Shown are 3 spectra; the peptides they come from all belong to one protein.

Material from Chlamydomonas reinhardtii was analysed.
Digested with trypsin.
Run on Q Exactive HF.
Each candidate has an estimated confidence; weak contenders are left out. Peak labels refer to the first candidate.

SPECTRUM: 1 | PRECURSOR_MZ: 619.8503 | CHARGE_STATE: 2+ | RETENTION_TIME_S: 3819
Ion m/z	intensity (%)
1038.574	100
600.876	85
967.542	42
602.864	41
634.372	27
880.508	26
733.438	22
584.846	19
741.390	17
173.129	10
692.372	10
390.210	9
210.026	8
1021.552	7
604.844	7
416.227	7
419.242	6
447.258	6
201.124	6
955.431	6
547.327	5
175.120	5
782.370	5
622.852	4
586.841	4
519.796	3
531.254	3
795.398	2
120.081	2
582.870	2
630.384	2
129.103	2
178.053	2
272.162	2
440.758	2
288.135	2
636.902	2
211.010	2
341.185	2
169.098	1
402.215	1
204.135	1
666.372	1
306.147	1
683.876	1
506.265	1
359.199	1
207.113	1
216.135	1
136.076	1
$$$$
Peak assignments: 175.12 = y1, 419.24 = y3, 634.37 = y5, 733.44 = y6, 880.51 = y7, 440.76 = y7^2, 967.54 = y8, 1038.57 = y9, 519.80 = y9^2, 201.12 = b2, 272.16 = b3, 359.20 = b4, 506.27 = b5, 692.37 = b7, 402.22 = y3-17, 1021.55 = y9-17, 341.19 = b4-18, 173.13 = a2, 216.14 = internal SK, 288.14 = internal ASF-18, 306.15 = internal ASF, 120.08 = imm. F
Rank 1: TVASFVSKPFR
Assignment confidence: 0.99

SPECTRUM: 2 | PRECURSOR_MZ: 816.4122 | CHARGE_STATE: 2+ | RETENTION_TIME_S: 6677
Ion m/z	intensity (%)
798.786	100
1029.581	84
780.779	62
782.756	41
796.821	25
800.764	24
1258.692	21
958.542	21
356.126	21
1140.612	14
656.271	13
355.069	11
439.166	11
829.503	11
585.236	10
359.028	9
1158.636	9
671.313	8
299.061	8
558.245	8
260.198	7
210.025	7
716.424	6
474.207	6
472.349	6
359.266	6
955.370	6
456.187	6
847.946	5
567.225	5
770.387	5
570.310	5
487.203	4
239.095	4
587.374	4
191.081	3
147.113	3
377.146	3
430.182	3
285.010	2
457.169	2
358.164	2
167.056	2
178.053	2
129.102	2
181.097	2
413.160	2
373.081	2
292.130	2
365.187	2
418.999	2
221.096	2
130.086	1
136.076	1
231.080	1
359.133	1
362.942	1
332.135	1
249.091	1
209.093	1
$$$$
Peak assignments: 147.11 = y1, 260.20 = y2, 359.27 = y3, 472.35 = y4, 587.37 = y5, 716.42 = y6, 829.50 = y7, 958.54 = y8, 1029.58 = y9, 1258.69 = y11, 129.10 = y1-18, 130.09 = y1-17, 1140.61 = y10-17, 209.09 = b2-18, 356.13 = b3-18, 585.24 = b5-18, 656.27 = b6-18, 358.16 = internal IED, 377.15 = internal M(ox)TQ, 487.20 = internal EIED
Rank 1: EPM(ox)TQAEIEDLVLK
Assignment confidence: 0.99

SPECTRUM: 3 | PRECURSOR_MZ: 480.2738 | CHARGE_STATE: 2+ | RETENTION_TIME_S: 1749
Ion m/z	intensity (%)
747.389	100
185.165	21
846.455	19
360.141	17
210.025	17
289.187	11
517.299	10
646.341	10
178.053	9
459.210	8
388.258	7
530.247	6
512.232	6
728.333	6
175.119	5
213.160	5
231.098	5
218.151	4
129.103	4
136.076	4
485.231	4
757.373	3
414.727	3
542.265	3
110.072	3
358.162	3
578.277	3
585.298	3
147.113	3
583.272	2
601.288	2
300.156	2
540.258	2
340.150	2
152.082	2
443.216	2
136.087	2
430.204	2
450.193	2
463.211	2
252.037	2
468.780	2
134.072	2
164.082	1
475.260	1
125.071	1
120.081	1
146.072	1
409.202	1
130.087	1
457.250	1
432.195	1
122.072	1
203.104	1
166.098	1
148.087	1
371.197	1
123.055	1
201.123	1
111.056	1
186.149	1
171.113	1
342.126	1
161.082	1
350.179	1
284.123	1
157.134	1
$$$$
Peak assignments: 147.11 = y1, 218.15 = y2, 289.19 = y3, 388.26 = y4, 517.30 = y5, 646.34 = y6, 747.39 = y7, 846.46 = y8, 213.16 = b2, 129.10 = y1-18, 130.09 = y1-17, 201.12 = y2-17, 414.73 = y8-18^2, 185.17 = a2, 171.11 = internal VA, 203.10 = internal TE-28, 231.10 = internal TE, 300.16 = internal EVA, 340.15 = internal EEV-18, 358.16 = internal EEV, 360.14 = internal TEE, 459.21 = internal VTEE
Rank 1: LVTEEVAAK
Assignment confidence: 0.99

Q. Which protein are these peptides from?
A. Uridine 5'-monophosphate synthase (CHLRE_01g048950v5, A0A2K3E7W9).

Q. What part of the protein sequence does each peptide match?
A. TVASFVSKPFR (7-17), EPMTQAEIEDLVLK (31-44), LVTEEVAAK (216-224).

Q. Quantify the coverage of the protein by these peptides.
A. The peptides cover 34 of the 514 residues, i.e. 7%.